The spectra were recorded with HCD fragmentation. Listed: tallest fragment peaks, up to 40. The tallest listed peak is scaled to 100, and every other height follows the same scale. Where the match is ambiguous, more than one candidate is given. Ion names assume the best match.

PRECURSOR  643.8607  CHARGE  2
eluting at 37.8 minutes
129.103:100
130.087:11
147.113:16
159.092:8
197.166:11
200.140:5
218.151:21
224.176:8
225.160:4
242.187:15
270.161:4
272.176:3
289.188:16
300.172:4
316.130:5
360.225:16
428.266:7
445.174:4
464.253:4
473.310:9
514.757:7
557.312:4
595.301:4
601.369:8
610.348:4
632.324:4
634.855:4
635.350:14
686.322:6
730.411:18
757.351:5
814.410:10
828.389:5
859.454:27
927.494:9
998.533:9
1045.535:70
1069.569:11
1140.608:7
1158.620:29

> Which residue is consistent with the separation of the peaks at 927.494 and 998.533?
The step is 71.039; alanine (A) has residue mass 71.037 and matches it.

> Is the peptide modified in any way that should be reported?
No, there is none to report.

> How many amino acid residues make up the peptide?
It contains 11 residues.

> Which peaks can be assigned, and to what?
ion	m/z
y1	147.11
y2	218.15
y3	289.19
y4	360.23
y5	473.31
y6	601.37
y7	730.41
y8	859.45
y9	1045.54
y10	1158.62
b2	242.19
b3	428.27
b4	557.31
b6	814.41
b7	927.49
b7^2	464.25
b8	998.53
b9	1069.57
b10	1140.61
y1-H2O	129.10
y1-NH3	130.09
y2-H2O	200.14
y9-NH3^2	514.76
b2-H2O	224.18
b2-NH3	225.16
precursor-H2O^2	634.86
precursor-NH3^2	635.35
LW-CO internal	272.18
LW internal	300.17
WE internal	316.13
WEE internal	445.17
immonium W	159.09

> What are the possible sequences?
KLWEEQLAAAK (prob. 99%)

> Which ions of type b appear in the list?
b2, b3, b4, b6, b7, b8, b9 and b10.

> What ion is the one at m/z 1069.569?
The signal at m/z 1069.569 corresponds to b9, namely the first 9 residues (KLWEEQLAA), charge 1+.

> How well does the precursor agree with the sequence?
Against the calculated m/z of 643.8588, the error is +3.0 ppm.

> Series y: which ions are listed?
y1, y2, y3, y4, y5, y6, y7, y8, y9 and y10.